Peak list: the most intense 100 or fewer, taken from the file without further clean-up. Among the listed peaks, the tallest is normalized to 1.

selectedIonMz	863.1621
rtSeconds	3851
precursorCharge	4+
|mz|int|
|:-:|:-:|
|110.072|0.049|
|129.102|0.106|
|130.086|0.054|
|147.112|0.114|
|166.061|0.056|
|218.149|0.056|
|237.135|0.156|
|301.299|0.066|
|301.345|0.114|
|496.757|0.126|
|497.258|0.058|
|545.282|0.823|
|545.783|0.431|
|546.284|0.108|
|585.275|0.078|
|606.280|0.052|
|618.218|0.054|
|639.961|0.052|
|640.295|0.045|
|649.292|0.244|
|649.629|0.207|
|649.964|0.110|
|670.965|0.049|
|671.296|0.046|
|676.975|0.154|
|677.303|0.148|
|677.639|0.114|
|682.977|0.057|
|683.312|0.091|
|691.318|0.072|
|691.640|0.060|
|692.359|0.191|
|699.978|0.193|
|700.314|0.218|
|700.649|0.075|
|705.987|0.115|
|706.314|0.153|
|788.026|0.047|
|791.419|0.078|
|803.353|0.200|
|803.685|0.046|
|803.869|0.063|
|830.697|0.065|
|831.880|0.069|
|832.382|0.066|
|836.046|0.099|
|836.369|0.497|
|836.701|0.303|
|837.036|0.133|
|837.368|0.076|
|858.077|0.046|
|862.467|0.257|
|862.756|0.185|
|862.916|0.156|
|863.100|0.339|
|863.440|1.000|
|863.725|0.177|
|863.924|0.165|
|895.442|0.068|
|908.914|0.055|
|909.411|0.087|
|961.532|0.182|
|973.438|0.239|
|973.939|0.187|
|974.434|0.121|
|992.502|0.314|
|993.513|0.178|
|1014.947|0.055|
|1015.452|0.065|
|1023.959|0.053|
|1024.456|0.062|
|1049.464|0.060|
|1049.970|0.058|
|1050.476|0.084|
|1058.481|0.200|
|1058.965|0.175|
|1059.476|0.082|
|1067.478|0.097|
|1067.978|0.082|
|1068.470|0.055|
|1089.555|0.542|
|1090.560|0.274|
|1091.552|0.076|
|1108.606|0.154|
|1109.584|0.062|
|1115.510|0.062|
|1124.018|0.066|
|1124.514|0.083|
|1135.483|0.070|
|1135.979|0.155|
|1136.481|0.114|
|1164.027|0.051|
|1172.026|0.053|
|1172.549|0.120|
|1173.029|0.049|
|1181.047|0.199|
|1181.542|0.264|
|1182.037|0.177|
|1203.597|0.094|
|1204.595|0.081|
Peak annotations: 147.11 -> y1 +K, 895.44 -> y9, 992.50 -> y10 +P, 496.76 -> y10(2+), 1089.56 -> y11 +P, 545.28 -> y11(2+), 1203.60 -> y12 +N, 831.88 -> b16(2+), 908.91 -> b18(2+) +PG, 606.28 -> b18(3+), 973.44 -> b19(2+) +E, 649.29 -> b19(3+), 1023.96 -> b20(2+) +T, 682.98 -> b20(3+), 1067.48 -> b21(2+) +S, 1124.02 -> b22(2+) +L, 1181.05 -> b23(2+) +N, 129.10 -> y1-H2O, 130.09 -> y1-NH3, 1014.95 -> b20-H2O(2+), 1058.48 -> b21-H2O(2+), 1058.97 -> b21-NH3(2+), 1115.51 -> b22-NH3(2+), 1172.03 -> b23-H2O(2+), 110.07 -> imm H, 497.26 -> y10(2+) 13C, 545.78 -> y11(2+) 13C, 546.28 -> y11(2+) 13C2, 649.63 -> b19(3+) 13C, 649.96 -> b19(3+) 13C2, 683.31 -> b20(3+) 13C, 832.38 -> b16(2+) 13C, 909.41 -> b18(2+) 13C, 973.94 -> b19(2+) 13C, 974.43 -> b19(2+) 13C2, 993.51 -> y10 13C, 1015.45 -> b20-H2O(2+) 13C, 1024.46 -> b20(2+) 13C, 1067.98 -> b21(2+) 13C, 1090.56 -> y11 13C, 1124.51 -> b22(2+) 13C, 1181.54 -> b23(2+) 13C, 1182.04 -> b23(2+) 13C2, 1204.60 -> y12 13C
Possible peptides:
1. KPSPFLSHSGDHEAN(deam)GPGETSLNPPGFATATAEK (highly likely)
PTMs: deamidation on N15
Chemical formula: C150H225N41O53
Error: +0.6 ppm
Cleavages seen: 10 of 33
Source protein: Microtubule-associated protein 1A (Map1a, Q9QYR6)
Location: 2324-2357
Species: Mus musculus
Observed mass: 3448.619 Da

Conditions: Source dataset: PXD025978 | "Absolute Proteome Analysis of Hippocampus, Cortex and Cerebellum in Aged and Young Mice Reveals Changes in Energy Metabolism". Organism: Mus musculus. Experimental condition: strain: C57BL/10J; extract: SDS lysate, MED FASP LysC and trypsin digest. The enzyme used for digestion was trypsin. Spectra were recorded on Q Exactive HF using HCD fragmentation.